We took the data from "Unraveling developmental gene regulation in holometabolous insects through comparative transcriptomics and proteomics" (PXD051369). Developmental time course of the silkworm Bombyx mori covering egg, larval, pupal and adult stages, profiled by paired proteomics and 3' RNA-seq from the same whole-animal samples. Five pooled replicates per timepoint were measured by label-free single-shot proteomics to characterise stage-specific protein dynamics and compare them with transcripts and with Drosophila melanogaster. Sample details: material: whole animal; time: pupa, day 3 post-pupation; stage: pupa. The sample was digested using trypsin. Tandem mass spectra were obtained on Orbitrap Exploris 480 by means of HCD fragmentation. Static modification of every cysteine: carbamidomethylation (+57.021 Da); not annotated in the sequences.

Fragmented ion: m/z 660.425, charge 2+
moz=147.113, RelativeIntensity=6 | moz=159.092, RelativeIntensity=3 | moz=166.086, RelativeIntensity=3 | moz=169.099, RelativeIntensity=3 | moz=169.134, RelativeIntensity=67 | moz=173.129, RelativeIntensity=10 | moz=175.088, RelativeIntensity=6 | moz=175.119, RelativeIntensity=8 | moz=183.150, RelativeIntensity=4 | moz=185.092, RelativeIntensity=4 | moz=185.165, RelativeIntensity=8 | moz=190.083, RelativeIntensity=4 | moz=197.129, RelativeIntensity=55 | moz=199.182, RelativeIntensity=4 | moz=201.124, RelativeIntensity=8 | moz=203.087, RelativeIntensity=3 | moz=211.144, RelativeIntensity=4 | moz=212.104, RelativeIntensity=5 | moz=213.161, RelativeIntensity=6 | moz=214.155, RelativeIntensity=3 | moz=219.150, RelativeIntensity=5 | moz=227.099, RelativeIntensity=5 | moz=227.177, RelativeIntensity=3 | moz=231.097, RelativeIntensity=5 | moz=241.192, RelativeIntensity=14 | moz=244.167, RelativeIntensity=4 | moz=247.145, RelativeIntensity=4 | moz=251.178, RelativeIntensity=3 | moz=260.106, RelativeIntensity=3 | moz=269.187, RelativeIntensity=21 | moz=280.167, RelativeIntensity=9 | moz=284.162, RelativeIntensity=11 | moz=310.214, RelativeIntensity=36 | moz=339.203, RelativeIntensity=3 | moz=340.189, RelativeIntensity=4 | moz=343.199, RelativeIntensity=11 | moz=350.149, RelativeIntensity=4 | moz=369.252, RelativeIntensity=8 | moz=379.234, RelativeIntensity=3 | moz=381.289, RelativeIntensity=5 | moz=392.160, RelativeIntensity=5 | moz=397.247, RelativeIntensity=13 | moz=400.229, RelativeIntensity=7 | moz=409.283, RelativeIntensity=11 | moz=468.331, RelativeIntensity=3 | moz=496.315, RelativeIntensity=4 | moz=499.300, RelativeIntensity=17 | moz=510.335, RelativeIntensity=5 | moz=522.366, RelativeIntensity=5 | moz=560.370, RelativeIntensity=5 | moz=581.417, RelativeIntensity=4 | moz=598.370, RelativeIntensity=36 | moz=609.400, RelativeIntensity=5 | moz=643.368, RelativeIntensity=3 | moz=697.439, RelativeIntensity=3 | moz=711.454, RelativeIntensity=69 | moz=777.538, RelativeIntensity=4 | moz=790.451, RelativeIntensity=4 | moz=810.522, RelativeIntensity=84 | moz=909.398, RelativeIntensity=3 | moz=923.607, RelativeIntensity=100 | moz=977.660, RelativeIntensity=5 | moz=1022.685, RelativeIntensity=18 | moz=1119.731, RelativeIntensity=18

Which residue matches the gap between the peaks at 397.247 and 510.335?
The interval measures 113.088 and matches leucine or isoleucine (L/I), residue mass 113.084.

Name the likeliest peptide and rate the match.
LSPVLVLVRPNL
Probability: 99%

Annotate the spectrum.
  169.134 PV-CO internal
  173.129 a2
  185.092 SP internal
  185.165 VL-CO internal
  197.129 PV internal
  201.124 b2
  212.104 PN internal
  213.161 VL internal
  280.167 b3-H2O
  284.162 SPV internal
  310.214 PVL internal
  343.199 y3
  369.252 a4
  379.234 b4-H2O
  397.247 b4
  409.283 PVLV internal
  468.331 VLVR internal
  499.300 y4
  510.335 b5
  522.366 PVLVL internal
  560.370 y10 2+
  598.370 y5
  609.400 b6
  711.454 y6
  810.522 y7
  923.607 y8
  977.660 b9
  1022.685 y9
  1119.731 y10

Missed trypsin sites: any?
No.

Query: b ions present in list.
b2, b4, b5, b6 and b9.

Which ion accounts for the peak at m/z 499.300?
You are looking at y4 at m/z 499.300, which corresponds to the last 4 residues (RPNL), charge 1+.

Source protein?
Uncharacterized protein (101738780, A0A8R1WGY2), residues 105 to 116.